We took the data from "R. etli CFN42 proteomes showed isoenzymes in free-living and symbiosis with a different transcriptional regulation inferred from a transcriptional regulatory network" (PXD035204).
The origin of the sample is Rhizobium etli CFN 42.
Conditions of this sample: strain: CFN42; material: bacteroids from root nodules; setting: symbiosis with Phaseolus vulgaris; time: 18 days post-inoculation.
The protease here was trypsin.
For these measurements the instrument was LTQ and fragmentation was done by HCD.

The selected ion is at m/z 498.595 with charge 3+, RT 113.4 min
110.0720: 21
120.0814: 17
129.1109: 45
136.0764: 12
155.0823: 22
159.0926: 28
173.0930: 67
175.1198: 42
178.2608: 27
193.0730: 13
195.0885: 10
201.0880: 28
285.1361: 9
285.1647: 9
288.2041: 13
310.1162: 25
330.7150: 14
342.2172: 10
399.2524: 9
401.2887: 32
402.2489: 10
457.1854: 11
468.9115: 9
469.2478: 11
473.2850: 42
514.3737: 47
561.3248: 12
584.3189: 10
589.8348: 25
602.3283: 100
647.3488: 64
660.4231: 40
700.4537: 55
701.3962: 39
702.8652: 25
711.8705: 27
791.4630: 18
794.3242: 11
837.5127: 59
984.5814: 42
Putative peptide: AEDGHFHWLLIR (very strong)
Calculated mass: 1492.7575 Da
Source protein: Sensory box/GGDEF family protein (RHE_CH00976, Q2KBJ9)
Location: 487-498
Taxon: Rhizobium etli
Annotation: 175.1198 is y1, 288.2041 is y2, 401.2887 is y3, 514.3737 is y4, 700.4537 is y5, 837.5127 is y6, 984.5814 is y7, 561.3248 is y8^2+, 589.8348 is y9^2+, 647.3488 is y10^2+, 711.8705 is y11^2+, 201.0880 is b2, 794.3242 is b7, 342.2172 is y5-NH3^2+, 702.8652 is y11-H2O^2+, 173.0930 is a2, 195.0885 is internal-GH, 285.1361 is internal-HF, 310.1162 is internal-DGH, 457.1854 is internal-DGHF, 110.0720 is imm. H, 120.0814 is imm. F, 159.0926 is imm. W